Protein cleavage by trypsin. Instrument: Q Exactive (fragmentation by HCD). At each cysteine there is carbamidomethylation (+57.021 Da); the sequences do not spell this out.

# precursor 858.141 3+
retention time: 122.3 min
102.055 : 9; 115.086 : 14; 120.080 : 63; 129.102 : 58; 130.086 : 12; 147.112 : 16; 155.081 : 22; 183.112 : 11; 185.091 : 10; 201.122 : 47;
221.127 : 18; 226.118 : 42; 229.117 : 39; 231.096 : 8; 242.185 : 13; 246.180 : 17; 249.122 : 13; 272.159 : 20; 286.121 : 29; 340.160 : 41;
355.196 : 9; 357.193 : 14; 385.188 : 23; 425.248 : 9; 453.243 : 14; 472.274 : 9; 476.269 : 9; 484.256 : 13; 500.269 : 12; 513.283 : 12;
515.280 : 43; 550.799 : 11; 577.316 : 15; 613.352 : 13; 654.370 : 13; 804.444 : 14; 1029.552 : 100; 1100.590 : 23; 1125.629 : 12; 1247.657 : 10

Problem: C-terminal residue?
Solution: K, lysine.

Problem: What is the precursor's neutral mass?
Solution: 2571.401 Da, where the mass equals 3 times (m/z − 1.00728).

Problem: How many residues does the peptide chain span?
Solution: The peptide is 24 residues long.

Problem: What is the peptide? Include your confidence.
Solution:
- VETGILKPGMVVTFAPQNITTEVK (prob. 99%)

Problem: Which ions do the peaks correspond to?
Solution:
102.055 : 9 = imm E; 115.086 : 14 = unknown; 120.080 : 63 = imm F; 129.102 : 58 = y1-H2O; 130.086 : 12 = y1-NH3; 147.112 : 16 = y1; 155.081 : 22 = int PG; 183.112 : 11 = unknown; 185.091 : 10 = unknown; 201.122 : 47 = a2;
221.127 : 18 = int TF-CO; 226.118 : 42 = int PQ; 229.117 : 39 = b2; 231.096 : 8 = int ET; 242.185 : 13 = int LK; 246.180 : 17 = y2; 249.122 : 13 = int TF; 272.159 : 20 = int TGI; 286.121 : 29 = int PGM; 340.160 : 41 = int PQN;
355.196 : 9 = unknown; 357.193 : 14 = unknown; 385.188 : 23 = int PGMV; 425.248 : 9 = unknown; 453.243 : 14 = int PQNI; 472.274 : 9 = a5; 476.269 : 9 = y4; 484.256 : 13 = int PGMVV; 500.269 : 12 = b5; 513.283 : 12 = unknown;
515.280 : 43 = y9²⁺; 550.799 : 11 = y10²⁺; 577.316 : 15 = y5; 613.352 : 13 = b6; 654.370 : 13 = b13-H2O²⁺; 804.444 : 14 = y7; 1029.552 : 100 = y9; 1100.590 : 23 = y10; 1125.629 : 12 = b11; 1247.657 : 10 = y11

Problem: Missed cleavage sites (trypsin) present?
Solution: Zero missed sites.

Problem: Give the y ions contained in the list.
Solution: y1, y2, y4, y5, y7, y9, y10 and y11.

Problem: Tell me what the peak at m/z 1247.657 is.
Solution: Peak m/z 1247.657 -> y11: the last 11 residues (FAPQNITTEVK), charge 1+.

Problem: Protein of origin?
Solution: Elongation factor 1-alpha (Bm5195, A0A1I9G191), residues 267 to 290.